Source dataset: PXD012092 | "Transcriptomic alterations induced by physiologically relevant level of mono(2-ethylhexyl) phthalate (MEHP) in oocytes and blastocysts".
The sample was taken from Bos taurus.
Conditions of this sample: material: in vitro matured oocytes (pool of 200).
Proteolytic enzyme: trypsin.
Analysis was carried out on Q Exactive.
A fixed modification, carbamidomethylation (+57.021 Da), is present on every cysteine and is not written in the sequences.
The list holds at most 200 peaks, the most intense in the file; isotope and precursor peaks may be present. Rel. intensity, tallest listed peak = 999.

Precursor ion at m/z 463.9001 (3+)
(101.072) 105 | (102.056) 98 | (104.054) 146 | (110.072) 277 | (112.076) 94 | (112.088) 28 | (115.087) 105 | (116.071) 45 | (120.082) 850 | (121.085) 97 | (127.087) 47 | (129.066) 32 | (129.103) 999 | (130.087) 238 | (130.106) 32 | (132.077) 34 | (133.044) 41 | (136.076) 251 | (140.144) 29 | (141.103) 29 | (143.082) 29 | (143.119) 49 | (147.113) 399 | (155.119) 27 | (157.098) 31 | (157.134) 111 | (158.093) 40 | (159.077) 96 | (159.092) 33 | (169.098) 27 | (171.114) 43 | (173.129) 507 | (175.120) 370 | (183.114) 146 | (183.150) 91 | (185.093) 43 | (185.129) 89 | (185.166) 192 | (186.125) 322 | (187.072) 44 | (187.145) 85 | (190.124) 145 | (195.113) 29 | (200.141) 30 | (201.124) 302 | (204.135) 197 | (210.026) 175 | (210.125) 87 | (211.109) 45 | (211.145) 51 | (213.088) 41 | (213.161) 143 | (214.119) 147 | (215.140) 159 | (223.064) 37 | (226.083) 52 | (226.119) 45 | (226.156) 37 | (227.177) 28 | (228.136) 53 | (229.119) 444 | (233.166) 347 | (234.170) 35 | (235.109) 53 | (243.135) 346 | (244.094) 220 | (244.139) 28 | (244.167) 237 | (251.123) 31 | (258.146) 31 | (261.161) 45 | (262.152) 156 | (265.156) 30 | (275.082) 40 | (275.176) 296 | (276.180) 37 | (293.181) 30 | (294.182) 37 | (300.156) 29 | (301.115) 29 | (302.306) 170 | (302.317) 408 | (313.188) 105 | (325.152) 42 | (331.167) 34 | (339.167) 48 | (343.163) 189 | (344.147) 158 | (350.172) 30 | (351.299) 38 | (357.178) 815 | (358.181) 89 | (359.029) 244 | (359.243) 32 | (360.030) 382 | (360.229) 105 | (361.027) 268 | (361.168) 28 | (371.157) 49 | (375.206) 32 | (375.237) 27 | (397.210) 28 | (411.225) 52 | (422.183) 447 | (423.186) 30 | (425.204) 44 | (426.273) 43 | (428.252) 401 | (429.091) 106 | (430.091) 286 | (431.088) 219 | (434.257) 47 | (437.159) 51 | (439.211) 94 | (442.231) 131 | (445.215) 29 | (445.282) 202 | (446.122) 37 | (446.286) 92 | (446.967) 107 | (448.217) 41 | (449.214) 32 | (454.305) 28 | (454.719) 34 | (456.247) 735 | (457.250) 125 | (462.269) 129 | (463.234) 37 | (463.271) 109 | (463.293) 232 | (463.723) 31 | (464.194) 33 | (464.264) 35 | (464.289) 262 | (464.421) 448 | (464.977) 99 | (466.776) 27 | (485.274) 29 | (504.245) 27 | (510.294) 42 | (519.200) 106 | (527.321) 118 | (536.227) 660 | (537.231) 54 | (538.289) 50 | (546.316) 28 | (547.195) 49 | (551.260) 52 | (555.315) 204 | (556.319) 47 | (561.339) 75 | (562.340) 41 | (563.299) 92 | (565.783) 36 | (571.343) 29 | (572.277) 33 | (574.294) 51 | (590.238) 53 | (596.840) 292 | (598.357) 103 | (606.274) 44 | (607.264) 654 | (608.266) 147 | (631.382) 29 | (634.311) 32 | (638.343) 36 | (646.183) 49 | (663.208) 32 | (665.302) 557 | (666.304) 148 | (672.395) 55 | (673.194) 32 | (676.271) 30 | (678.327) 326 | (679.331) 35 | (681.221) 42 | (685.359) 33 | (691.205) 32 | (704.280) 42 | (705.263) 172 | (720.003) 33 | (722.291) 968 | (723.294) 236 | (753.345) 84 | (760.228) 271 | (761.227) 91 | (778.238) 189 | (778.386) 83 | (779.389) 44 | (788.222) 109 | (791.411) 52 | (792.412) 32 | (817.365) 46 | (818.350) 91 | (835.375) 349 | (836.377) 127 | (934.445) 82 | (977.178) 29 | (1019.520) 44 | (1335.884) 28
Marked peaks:
102.056	immonium E
112.088	immonium R-NH3
133.044	immonium C(cam)
158.093	y1-NH3
175.120	y1
215.140	a2
243.135	b2
244.139	b2 isotope
262.152	y2
300.156	int LDA
301.115	int DAN
313.188	int NVV
325.152	int ENV-H2O
339.167	b3-H2O
343.163	int ENV
357.178	b3
358.181	b3 isotope
422.183	y3
423.186	y3 isotope
426.273	int NVVL
428.252	a4
442.231	int ENVV
456.247	b4
457.250	b4 isotope
519.200	y4-NH3
527.321	a5
536.227	y4
537.231	y4 isotope
538.289	b5-NH3
555.315	b5
556.319	b5 isotope
590.238	y5-NH3
607.264	y5
608.266	y5 isotope
704.280	y6-H2O
705.263	y6-NH3
722.291	y6
723.294	y6 isotope
817.365	y7-H2O
818.350	y7-NH3
835.375	y7
836.377	y7 isotope
934.445	y8
Top candidate: IENVVLDANCSR, high
Modified residues: only the fixed ones
Theoretical neutral mass: 1388.6718 Da
Precursor error: +4.8 ppm
Explained intensity: 33%
Cleavages seen: 10 of 11
Precursor neutral mass: 1388.678 Da